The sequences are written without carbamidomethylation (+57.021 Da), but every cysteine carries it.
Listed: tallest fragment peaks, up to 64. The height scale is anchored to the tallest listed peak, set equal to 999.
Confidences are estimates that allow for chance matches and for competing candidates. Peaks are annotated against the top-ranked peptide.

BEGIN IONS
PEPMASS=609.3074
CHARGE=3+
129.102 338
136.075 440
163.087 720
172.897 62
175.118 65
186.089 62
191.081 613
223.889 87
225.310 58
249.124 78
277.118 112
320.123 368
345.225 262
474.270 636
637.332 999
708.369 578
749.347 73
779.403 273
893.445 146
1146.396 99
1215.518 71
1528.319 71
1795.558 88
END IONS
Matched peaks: {"y1 +R": 175.118, "y3 +AV": 345.225, "y4 +E": 474.270, "y5 +Y": 637.332, "y6 +A": 708.369, "y7 +A": 779.403, "y8 +N": 893.445, "b1 +[+43.0058]-F": 191.081, "b2 +E": 320.123, "b6": 749.347, "a1": 163.087, "int. AN": 186.089, "imm(Y)": 136.075}
Suggested sequence: [+43.0058]-FEVSKDLANAAYEAVR (prob. 90%)
Mods: carbamylation on the N-terminus | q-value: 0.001

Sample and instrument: The sample was sourced from Nitrososphaera viennensis EN76. The digest was prepared with trypsin. MS/MS acquired on Q Exactive Plus. The peak lists were processed by MaxQuant, which moves fragments of known charge to their 1+ m/z.